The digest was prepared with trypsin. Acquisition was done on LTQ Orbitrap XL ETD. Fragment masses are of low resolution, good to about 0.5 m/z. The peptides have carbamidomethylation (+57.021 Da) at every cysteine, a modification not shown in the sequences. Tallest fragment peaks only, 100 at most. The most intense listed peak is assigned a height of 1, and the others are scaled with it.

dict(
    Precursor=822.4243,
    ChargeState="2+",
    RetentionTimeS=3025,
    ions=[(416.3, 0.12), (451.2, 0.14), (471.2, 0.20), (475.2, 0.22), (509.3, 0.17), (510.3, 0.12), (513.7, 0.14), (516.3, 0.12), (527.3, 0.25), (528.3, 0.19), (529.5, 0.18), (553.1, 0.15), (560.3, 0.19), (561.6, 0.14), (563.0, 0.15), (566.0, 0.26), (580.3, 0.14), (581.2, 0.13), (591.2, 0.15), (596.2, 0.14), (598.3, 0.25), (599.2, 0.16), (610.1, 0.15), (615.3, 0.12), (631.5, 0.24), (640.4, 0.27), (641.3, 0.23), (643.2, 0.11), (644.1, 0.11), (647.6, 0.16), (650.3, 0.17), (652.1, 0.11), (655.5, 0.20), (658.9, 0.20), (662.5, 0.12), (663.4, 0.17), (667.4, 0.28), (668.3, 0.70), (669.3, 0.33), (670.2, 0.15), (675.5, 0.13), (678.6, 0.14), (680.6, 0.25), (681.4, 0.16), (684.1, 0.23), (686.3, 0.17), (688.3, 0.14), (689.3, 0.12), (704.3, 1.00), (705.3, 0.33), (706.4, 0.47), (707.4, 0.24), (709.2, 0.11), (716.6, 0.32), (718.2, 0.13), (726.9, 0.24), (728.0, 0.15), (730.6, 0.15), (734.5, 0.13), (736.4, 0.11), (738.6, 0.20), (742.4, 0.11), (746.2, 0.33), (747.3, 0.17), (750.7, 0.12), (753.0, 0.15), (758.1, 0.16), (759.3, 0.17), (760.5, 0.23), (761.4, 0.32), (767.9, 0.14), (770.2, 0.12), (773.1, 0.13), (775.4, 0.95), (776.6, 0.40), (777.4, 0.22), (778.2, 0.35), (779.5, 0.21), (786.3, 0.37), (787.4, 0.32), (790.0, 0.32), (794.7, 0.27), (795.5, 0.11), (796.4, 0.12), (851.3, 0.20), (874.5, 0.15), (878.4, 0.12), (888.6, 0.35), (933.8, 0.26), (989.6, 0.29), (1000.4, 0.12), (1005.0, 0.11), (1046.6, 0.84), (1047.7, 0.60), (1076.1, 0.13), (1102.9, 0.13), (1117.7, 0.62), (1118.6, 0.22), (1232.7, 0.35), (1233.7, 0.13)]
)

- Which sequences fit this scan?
  [Gln->pyro-Glu]-QATKDAGTIAGMEVLR
Reliability: 0.99
Other contenders: none close

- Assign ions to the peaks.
  516.3 [y4], 704.3 [y6], 775.4 [y7], 888.6 [y8], 989.6 [y9], 1046.6 [y10], 1117.7 [y11], 1232.7 [y12], 527.3 [b5], 598.3 [b6], 509.3 [b5-H2O], 580.3 [b6-H2O], 705.3 [y6 13C], 776.6 [y7 13C], 1047.7 [y10 13C], 1118.6 [y11 13C], 1233.7 [y12 13C]

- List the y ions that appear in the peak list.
  y4, y6, y7, y8, y9, y10, y11 and y12.

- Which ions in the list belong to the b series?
  b5 and b6.